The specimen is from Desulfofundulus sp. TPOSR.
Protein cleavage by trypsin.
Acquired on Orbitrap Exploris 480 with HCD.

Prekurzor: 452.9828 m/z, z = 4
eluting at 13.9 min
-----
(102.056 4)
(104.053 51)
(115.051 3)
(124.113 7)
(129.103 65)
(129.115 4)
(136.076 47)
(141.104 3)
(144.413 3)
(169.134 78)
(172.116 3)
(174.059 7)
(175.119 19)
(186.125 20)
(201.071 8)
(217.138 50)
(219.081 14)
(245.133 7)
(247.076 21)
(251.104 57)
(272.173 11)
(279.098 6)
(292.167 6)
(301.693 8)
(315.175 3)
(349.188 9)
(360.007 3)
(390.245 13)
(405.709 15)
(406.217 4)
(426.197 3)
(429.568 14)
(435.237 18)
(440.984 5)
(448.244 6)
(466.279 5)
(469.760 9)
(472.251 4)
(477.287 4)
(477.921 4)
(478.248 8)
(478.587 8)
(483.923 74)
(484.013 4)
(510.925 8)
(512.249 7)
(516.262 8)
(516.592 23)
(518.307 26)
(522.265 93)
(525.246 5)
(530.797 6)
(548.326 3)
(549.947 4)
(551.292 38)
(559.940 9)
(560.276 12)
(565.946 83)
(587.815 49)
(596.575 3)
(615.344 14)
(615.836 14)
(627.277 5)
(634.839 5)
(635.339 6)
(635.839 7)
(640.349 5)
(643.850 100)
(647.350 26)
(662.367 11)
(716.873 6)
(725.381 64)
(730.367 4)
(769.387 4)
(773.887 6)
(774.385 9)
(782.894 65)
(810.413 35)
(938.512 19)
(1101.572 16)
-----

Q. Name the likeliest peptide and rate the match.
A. LMDYGKYKYEQSKR
Conf.: 99%

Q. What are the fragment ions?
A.
y10(2+) 643.850
y12(3+) 522.265
y13(3+) 565.946
y11(3+) 483.923
y12(2+) 782.894
y11(2+) 725.381
internal DY-28 251.104
imm M 104.053
a2 217.138
imm Y 136.076
y8(2+) 551.292
y6 810.413
y5 647.350
y4 518.307
internal MD 247.076
internal GK 186.125
y1 175.119
y7 938.512
y8 1101.572
y6(2+) 405.709
y10(3+) 429.568
internal MD-28 219.081
y9(2+) 615.344
y3 390.245
y7(2+) 469.760
internal YGK 349.188
y12-17(2+) 774.385
internal YGKY 512.249
b2 245.133
y10-17(2+) iso1 635.839
y11-17(2+) 716.873
internal KY 292.167
internal DY 279.098
y12-18(2+) 773.887
y10-17(2+) 635.339
y10-18(2+) 634.839
internal GKYK 477.287
imm E 102.056
imm R 129.115
y5-18(2+) 315.175